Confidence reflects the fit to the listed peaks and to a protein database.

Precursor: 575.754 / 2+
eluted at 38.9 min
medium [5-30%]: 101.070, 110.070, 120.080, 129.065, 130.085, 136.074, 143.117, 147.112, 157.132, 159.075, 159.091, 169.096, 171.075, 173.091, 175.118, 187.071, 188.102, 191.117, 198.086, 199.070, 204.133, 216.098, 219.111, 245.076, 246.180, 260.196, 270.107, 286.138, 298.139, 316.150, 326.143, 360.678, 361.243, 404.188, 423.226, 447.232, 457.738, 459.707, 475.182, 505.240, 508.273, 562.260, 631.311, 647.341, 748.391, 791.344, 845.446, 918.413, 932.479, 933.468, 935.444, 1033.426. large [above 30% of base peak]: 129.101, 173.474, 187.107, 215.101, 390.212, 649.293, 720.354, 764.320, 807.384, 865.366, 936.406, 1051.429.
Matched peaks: 147.112 y1+, 204.133 y2+, 390.212 y3+, 505.240 y4+, 562.260 y5+, 649.293 y6+, 764.320 y7+, 865.366 y8+, 936.406 y9+, 1051.429 y10+, 215.101 b2+, 286.138 b3+, 129.101 y1-H2O+, 130.085 y1-NH3+, 459.707 y9-H2O++, 1033.426 y10-H2O+, 187.107 a2+, 159.075 internal DA-CO, 173.091 internal AT, 187.071 internal DA, 159.091 imm W
Leading candidate: VDATDSGDWGK (confidence 0.99)
Elemental formula: C48H71N13O20
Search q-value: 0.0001
Order not fixed by the main ion series: none
Likely co-fragmented peptide: AFSPTTVNTGR [z=2] - 175.118 y1+, 219.111 b2+, 447.232 y4+, 647.341 y6+, 748.391 y7+, 845.446 y8+, 932.479 y9+

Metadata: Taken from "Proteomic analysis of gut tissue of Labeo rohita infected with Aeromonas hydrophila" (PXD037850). organism=Labeo rohita. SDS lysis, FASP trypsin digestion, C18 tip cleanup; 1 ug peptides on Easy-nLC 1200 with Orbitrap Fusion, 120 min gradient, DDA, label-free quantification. Protease: trypsin. Instrument = Orbitrap Fusion; fragmentation = HCD.